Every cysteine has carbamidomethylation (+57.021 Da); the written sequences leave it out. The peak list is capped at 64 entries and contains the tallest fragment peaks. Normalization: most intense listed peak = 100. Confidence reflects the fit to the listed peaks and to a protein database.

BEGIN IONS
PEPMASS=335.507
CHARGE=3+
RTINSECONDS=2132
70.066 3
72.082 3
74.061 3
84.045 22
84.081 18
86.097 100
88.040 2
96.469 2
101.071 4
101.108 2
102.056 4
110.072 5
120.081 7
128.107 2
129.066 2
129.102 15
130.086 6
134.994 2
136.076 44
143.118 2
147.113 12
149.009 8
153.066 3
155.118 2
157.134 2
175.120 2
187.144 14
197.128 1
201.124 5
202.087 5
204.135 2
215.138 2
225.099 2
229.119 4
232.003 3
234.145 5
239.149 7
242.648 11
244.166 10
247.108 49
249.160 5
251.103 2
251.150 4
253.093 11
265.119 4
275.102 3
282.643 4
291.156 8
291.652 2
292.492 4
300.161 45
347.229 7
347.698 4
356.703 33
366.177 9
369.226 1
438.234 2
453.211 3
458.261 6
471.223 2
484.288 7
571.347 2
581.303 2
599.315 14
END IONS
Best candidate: EYIDHLSK [99%]
Mods: none; Calculated monoisotopic mass: 1003.4975 Da; Share of listed intensity explained: 73%; Bonds covered: 7 of 7; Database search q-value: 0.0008; Protein: Coatomer subunit beta (WBGene00273962, A0A2A6B6E3); Taxon: Pristionchus pacificus; Observed mass: 1003.499 Da
Annotation:
74.061  y1(2+)
84.045  immonium E-H2O
84.081  immonium K-NH3
86.097  immonium L/I
88.040  immonium D
101.108  immonium K
102.056  a1
110.072  immonium H
129.102  y1-H2O
130.086  y1-NH3
136.076  immonium Y
147.113  y1
201.124  int LS
225.099  int DH-CO
229.119  int ID
234.145  y2
242.648  y4(2+)
251.150  int HL
253.093  int DH
265.119  a2
275.102  b2-H2O
291.156  y5-H2O(2+)
292.492  y7(3+)
300.161  y5(2+)
347.229  y3
347.698  y6-H2O(2+)
356.703  y6(2+)
366.177  int IDH
438.234  y7(2+)
453.211  int DHLS
484.288  y4
581.303  y5-H2O
599.315  y5

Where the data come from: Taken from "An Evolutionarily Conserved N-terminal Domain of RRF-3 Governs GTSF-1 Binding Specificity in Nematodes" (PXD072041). Species listed for the study: Caenorhabditis briggsae and Pristionchus pacificus. Experimental condition: material: whole animals (gravid adults); genotype: wild type; treatment: IgG control (rabbit IgG); time: adult; extract: immunoprecipitation. Peptides were produced with trypsin as the protease. Peptides were fragmented with HCD and the spectra were recorded on Q Exactive Plus.